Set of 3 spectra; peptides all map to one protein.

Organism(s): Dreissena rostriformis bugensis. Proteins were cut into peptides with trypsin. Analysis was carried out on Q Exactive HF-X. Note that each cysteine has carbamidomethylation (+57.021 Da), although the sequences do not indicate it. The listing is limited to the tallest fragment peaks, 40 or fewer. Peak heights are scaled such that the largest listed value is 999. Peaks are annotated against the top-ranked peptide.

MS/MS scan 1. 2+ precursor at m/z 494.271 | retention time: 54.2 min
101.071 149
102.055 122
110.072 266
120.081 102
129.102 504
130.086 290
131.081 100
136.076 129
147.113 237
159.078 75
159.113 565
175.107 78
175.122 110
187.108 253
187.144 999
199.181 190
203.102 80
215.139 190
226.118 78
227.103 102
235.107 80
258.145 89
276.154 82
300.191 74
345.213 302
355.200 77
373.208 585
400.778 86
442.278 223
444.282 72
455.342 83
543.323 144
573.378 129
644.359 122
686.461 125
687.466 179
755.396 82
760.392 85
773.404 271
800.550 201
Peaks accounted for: [(102.055, "imm. E"), (129.102, "y1-H2O"), (130.086, "y1-NH3"), (131.081, "internal TG-CO"), (147.113, "y1"), (159.078, "internal TG"), (187.144, "a2"), (215.139, "b2"), (227.103, "internal PE"), (258.145, "y2-H2O"), (276.154, "y2"), (355.200, "y3-H2O"), (373.208, "y3"), (644.359, "y6"), (755.396, "y7-H2O"), (773.404, "y7")]
Proposed sequence: TIETGLPEK
Chance of being right: 0.99

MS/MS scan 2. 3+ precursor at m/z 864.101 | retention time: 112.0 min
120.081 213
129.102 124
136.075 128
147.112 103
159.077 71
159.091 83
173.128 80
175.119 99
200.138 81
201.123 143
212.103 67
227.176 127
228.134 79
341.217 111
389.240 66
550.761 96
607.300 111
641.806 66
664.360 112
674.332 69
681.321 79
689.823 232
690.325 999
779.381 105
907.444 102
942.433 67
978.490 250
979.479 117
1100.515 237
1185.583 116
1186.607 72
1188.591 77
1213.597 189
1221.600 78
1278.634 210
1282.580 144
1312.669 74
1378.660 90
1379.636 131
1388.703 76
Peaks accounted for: [(120.081, "imm. F"), (129.102, "y1-H2O"), (147.112, "y1"), (159.077, "b2"), (389.240, "y3"), (550.761, "b10++"), (607.300, "b11++"), (664.360, "y5"), (674.332, "b6"), (779.381, "y6"), (907.444, "y7"), (978.490, "y8"), (1100.515, "b10"), (1213.597, "b11"), (1221.600, "y11"), (1278.634, "y12"), (1312.669, "b12")]
Proposed sequence: SALDMRPNTNIVGGSVAQDFQLEK
Chance of being right: 0.99

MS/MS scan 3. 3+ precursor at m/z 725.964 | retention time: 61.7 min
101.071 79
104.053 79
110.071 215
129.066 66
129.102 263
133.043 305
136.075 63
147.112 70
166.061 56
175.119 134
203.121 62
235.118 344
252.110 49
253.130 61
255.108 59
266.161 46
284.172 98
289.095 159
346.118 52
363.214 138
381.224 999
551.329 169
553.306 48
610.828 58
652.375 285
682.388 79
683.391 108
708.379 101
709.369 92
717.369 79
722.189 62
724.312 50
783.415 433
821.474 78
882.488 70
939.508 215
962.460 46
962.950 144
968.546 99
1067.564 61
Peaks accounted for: [(101.071, "a2"), (104.053, "imm. M"), (110.071, "imm. H"), (129.066, "b2"), (129.102, "y1-H2O"), (133.043, "imm. C(cam)"), (147.112, "y1"), (235.118, "internal PH"), (266.161, "y2-H2O"), (284.172, "y2"), (289.095, "b3"), (346.118, "b4"), (363.214, "y3-H2O"), (381.224, "y3"), (551.329, "y5"), (652.375, "y6"), (783.415, "y7"), (882.488, "y8"), (939.508, "y9"), (1067.564, "y11")]
Proposed sequence: GACGCDNDSGDGAGVMTGIPHK
Chance of being right: 0.99

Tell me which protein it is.
Glutamine amidotransferase type-2 domain-containing protein (DPMN_054007, A0A9D4CPW1, Dreissena polymorpha).